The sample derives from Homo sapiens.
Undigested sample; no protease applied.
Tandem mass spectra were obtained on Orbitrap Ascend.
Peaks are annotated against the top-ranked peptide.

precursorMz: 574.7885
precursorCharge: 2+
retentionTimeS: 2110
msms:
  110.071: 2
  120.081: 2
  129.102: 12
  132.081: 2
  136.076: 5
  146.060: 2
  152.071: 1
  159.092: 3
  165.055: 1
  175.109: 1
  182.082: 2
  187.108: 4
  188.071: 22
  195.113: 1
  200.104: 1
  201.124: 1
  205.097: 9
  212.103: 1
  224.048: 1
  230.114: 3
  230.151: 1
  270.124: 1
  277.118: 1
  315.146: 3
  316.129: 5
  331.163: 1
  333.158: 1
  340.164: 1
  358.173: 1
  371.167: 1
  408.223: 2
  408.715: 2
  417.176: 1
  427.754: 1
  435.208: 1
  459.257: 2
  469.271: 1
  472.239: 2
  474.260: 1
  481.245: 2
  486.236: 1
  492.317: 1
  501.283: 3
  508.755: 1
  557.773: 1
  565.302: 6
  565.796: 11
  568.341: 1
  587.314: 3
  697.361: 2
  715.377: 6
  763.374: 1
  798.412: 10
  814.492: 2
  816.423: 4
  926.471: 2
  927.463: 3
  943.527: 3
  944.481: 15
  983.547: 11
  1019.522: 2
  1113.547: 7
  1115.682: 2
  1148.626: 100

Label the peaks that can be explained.
205.097 y1
333.158 y2
230.151 b2
459.257 b5
587.314 b7
715.377 b8
816.423 b9
408.715 b9++
944.481 b10
315.146 y2-H2O
316.129 y2-NH3
417.176 y3-NH3
697.361 b8-H2O
798.412 b9-H2O
926.471 b10-H2O
927.463 b10-NH3
200.104 int. AGA
212.103 int. TGA-H2O
230.114 int. TGA
331.163 int. TTGA
340.164 int. QTQ-H2O
358.173 int. QTQ
159.092 imm W

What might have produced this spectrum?
- KTTGAGAQTQW (prob. 99%)

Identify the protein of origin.
Mucin-4 (MUC4, Q99102), residues 557 to 567.

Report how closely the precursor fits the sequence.
Expected m/z 574.7884; deviation +0.2 ppm.

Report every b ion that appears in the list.
b2, b5, b7, b8, b9 and b10.